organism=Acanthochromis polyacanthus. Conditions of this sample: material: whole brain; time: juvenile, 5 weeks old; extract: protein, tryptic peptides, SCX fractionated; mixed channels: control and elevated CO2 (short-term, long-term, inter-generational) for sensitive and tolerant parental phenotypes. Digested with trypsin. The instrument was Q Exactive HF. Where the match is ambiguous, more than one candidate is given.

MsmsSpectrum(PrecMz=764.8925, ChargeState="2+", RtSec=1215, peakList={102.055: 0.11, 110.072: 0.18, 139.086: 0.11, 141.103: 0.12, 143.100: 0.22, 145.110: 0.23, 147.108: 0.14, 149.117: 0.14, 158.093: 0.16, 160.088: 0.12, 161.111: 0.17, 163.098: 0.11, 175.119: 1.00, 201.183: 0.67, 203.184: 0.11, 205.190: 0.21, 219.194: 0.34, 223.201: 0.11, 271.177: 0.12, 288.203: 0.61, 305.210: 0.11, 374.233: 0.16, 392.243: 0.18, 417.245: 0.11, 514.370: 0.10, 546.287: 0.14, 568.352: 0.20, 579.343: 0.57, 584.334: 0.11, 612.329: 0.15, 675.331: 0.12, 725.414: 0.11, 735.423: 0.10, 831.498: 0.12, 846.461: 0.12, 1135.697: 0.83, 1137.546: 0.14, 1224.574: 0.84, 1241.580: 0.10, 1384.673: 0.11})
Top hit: (+304.21)-SGYIEEEELR (prob. 99%)
Modified residues: an iTRAQ 8-plex tag on the N-terminus
Elemental formula: C59[13C]7H105N16[15N]O24
Theoretical neutral mass: 1527.7724 Da
Matched intensity: 35%
Protein match: Parvalbumin (A0A3Q1EKP5)
Measured neutral mass: 1527.770 Da
Residues whose order the peaks leave open: G2-Y3
Ion assignments:
175.119 y1
288.203 y2
392.243 b1
158.093 y1-NH3
612.329 b3
546.287 y4
1137.546 y9
675.331 y5
271.177 y2-NH3
417.245 y3
725.414 b4
102.055 imm. E
584.334 a3
305.210 whole tag
1241.580 b8